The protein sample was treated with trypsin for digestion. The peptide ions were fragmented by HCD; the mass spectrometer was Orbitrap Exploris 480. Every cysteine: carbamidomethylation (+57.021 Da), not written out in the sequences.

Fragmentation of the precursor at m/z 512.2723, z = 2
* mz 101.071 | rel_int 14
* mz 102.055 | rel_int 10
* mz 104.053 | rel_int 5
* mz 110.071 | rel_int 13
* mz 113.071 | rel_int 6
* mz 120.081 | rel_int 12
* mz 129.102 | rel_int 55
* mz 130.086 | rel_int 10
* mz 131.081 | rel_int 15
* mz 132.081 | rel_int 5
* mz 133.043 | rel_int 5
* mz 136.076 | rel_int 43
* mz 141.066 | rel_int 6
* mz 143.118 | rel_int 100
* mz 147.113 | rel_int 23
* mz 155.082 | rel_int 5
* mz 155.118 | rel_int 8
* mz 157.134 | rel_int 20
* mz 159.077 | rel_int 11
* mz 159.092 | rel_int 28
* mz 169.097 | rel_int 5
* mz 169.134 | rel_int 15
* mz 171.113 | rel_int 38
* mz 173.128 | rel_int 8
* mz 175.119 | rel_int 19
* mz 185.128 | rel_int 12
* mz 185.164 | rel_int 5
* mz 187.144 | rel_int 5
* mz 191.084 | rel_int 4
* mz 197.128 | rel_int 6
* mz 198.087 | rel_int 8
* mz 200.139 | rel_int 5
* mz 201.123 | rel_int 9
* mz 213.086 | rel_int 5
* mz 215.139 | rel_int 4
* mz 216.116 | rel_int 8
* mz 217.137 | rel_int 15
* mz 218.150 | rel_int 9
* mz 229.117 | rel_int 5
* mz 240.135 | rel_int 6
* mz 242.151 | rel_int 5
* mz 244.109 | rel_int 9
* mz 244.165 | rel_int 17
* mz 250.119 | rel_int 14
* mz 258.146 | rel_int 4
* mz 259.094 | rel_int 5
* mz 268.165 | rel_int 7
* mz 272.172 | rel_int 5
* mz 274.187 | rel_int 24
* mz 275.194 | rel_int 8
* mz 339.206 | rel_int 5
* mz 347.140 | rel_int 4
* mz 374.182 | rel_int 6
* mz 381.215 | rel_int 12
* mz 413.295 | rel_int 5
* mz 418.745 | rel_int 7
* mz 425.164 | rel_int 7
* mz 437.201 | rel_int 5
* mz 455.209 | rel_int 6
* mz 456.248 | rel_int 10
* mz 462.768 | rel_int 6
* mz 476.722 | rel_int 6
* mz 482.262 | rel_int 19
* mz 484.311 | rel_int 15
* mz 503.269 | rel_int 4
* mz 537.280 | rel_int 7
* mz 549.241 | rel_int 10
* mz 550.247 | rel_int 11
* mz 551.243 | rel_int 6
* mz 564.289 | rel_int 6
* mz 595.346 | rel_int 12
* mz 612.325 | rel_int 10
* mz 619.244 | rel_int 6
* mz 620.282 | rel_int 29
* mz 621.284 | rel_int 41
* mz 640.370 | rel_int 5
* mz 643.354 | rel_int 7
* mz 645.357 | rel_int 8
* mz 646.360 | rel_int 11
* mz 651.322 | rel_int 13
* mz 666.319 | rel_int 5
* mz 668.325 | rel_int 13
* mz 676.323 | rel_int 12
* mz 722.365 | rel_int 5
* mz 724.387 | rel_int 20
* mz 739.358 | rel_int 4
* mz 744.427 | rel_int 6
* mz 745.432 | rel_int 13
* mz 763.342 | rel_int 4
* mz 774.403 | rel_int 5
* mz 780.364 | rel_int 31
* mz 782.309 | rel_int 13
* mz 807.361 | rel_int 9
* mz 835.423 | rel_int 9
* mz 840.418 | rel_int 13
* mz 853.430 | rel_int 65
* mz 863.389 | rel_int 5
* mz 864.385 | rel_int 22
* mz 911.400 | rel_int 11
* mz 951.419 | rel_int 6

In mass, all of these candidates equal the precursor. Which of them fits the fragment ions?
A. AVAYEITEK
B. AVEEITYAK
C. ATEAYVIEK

B, which is AVEEITYAK. The b and y ions that match come to 4 for A, 8 for B and 1 for C.

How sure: very strong, 99%
What each peak is:
- 143.118: a2
- 853.430: y7
- 129.102: y1-H2O
- 136.076: imm(Y)
- 171.113: b2
- 147.113: y1
- 724.387: y6
- 482.262: y4
- 381.215: y3
- 595.346: y5
- 130.086: y1-NH3
- 102.055: imm(E)
- 218.150: y2
- 201.123: y2-NH3
- 835.423: y7-H2O
- 200.139: y2-H2O
- 503.269: parent-H2O(2+)